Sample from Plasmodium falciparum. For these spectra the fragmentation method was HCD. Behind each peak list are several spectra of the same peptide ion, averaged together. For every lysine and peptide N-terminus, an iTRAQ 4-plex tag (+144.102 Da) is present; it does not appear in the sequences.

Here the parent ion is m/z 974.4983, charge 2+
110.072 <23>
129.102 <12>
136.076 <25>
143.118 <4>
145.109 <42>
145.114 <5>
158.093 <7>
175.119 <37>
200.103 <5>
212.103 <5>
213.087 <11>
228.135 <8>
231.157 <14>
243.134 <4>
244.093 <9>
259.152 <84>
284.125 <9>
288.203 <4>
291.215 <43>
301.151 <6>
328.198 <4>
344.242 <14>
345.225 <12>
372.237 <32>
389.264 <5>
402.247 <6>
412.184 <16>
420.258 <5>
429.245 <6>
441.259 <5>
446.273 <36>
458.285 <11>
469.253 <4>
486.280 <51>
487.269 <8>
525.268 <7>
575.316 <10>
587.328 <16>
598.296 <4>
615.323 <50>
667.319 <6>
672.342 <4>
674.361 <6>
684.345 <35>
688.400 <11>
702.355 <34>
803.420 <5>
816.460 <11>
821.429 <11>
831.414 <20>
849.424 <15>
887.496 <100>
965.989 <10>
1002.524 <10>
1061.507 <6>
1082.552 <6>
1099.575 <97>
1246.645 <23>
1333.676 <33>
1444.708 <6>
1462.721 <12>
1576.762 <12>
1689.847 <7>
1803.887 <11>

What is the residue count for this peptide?
16 residues.

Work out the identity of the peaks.
887.50  y8
1099.58  y10
259.15  b1
486.28  b3
615.32  b4
145.11  tag ion
175.12  y1
446.27  y4
684.35  b5-H2O
702.36  b5
1333.68  y12
372.24  b2
1246.65  y11
831.41  b6-H2O
587.33  a4
412.18  int PDAQ
849.42  b6
344.24  a2
231.16  a1
1576.76  y14
1462.72  y13
345.23  y3
688.40  y6
213.09  int PD
821.43  a6
458.29  a3
816.46  y7
575.32  y5
965.99  precursor-NH3^2+
1002.52  y9
244.09  int NE
284.13  int PDA
228.14  int LN
158.09  y1-NH3
1689.85  y15
525.27  int PDAQL
429.25  y4-NH3
1061.51  b8
1082.55  y10-NH3
674.36  a5
1444.71  y13-H2O
200.10  int AQ
328.20  y3-NH3
469.25  b3-NH3
243.13  int LE
598.30  b4-NH3
288.20  y2

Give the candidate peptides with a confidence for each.
NLNESFPDAQLETGLR
Conf.: 0.99
Other possibilities: none